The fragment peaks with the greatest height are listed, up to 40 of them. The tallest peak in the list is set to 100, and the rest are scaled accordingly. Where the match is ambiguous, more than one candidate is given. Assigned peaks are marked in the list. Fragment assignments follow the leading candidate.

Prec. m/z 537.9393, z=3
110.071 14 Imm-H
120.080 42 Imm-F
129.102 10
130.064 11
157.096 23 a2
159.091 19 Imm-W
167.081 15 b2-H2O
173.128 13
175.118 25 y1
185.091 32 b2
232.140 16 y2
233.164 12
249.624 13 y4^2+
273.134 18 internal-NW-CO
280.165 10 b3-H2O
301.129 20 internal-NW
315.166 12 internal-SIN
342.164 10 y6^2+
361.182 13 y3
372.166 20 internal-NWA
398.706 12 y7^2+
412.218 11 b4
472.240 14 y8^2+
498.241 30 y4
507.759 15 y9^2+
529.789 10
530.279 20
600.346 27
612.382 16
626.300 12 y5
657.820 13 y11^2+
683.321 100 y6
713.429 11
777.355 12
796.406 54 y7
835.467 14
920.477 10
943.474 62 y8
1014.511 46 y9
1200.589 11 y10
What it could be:
1) PSINWAFLGQHEGR | 99%
PTMs: none
Calculated mass: 1610.7954 Da
Precursor error: +0.4 ppm
Intensity explained: 80%
Precursor neutral mass: 1610.796 Da
Termini: one end was not made by the enzyme
Residues the ladder does not order: P1-S2

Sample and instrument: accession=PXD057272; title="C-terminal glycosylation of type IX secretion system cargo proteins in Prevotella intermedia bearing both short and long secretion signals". Biological source: Prevotella intermedia ATCC 25611 = DSM 20706. Sample conditions: strain: ATCC 25611; medium: brain-heart infusion and tryptic soy broth with hemin, vitamin K and cysteine; time: 24 h growth. Cleavage enzyme: trypsin. Which instrument? Orbitrap Fusion Lumos.